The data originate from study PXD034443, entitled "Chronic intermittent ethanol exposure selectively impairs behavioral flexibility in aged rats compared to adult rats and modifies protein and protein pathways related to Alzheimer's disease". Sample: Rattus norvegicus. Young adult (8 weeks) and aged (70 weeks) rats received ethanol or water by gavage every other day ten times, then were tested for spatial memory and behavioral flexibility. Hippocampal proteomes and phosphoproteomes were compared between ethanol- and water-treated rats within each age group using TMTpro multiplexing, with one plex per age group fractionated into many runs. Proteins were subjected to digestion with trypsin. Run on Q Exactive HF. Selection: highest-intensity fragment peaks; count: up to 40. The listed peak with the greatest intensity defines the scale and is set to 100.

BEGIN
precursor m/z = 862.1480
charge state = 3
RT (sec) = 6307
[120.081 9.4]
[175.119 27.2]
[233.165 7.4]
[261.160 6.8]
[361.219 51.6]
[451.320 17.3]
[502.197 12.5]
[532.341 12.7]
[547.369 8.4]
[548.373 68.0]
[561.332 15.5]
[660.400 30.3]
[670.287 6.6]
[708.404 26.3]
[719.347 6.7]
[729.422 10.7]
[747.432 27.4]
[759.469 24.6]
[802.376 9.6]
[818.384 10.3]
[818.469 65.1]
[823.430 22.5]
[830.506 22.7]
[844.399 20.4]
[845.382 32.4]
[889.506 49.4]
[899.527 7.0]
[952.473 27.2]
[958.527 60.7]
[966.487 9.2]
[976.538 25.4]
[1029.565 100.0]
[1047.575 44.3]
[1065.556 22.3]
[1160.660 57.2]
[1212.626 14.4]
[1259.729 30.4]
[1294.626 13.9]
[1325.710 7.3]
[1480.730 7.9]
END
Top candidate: [+304.2071]-VQSQAASALVIFIEDC[+57.0215]PK[+304.2071]
How sure: confident
Alternatives: none close
Chemical formula: C103[13C]14H192N24[15N]4O34S
Mass error: -0.2 ppm
Share of listed intensity explained: 69%
Bond coverage: 15 of 17
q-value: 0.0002
Protein match: Ran-binding protein 6 (Ranbp6, D4A634)
Species: Rattus norvegicus
Annotated peaks: y1 (451.320), y2 (548.373), y3 (708.404), y4 (823.430), y5 (952.473), y6 (1065.556), y7 (1212.626), y8 (1325.710), b2 (532.341), b4 (747.432), b5 (818.469), b6 (889.506), b7 (976.538), b8 (1047.575), b9 (1160.660), b10 (1259.729), b4-H2O (729.422), b7-H2O (958.527), b8-H2O (1029.565), internal IF-CO (233.165), internal IF (261.160), imm(F) (120.081)
Likely also present: [+304.2071]-GAQVVAC[+57.0215]LSVNDVFVTAEWGR (3+), giving y1 (175.119), b3 (561.332), b4 (660.400), y6 (719.347), b5 (759.469), b6 (830.506)